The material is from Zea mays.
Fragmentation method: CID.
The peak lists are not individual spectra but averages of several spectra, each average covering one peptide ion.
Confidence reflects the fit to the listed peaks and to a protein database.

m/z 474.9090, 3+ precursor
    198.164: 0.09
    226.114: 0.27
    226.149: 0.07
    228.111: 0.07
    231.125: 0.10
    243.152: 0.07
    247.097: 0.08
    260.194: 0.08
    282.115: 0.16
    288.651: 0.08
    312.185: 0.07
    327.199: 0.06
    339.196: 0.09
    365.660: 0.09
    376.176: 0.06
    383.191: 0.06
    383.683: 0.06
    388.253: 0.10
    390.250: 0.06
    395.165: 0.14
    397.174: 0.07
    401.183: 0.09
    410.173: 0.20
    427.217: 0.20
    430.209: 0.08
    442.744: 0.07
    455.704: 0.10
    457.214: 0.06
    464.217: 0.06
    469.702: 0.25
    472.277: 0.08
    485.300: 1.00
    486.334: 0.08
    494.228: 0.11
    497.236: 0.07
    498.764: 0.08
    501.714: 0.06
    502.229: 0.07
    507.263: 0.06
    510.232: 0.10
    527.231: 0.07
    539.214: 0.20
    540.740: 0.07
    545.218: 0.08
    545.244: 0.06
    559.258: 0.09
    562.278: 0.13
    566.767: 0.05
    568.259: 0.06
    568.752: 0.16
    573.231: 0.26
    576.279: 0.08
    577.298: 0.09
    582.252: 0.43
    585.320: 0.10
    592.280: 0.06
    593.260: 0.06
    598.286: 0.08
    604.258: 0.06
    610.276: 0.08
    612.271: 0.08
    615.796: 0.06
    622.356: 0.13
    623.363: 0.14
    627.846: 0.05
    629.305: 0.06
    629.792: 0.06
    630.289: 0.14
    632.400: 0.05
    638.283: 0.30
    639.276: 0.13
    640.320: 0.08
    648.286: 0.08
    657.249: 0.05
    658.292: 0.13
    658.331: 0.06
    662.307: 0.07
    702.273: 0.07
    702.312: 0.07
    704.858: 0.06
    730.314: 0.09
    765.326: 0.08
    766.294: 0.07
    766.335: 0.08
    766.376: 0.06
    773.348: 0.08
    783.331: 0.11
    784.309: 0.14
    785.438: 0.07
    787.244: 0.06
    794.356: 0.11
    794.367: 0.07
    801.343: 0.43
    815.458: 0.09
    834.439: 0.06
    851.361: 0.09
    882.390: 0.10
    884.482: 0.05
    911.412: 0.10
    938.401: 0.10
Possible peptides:
1) GSHQEVYHPGALK (confidence 99%)
Modified residues: none; Formula: C63H95N19O19; Theoretical neutral mass: 1421.7052 Da; Protein: Aquaporin TIP1-1 (TIP1-1, O64964); Stretches of unproven order: G1-H3, G10-A11, L12-K13
Annotated peaks: y5 485.300, b11²⁺ 582.252, b7 801.343, b6 638.283, PGA internal 226.114, b8²⁺ 469.702, b4 410.173, b5 539.214, b3 282.115, b12-NH3²⁺ 630.289, b7-NH3 784.309, HQE internal 395.165, b6+i 639.276, y6 622.356, y10-H2O²⁺ 562.278, HQEV internal 494.228, b7-H2O 783.331, b8 938.401, y4 388.253, b7²⁺ 401.183, PGAL internal 339.196, y9-NH3²⁺ 498.764, y2 260.194, a7 773.348, a6 610.276, y8²⁺ 442.744, y5²⁺ 243.152, VYHP internal 497.236, y7 785.438, b12-H2O²⁺ 629.792, y9²⁺ 507.263, y8 884.482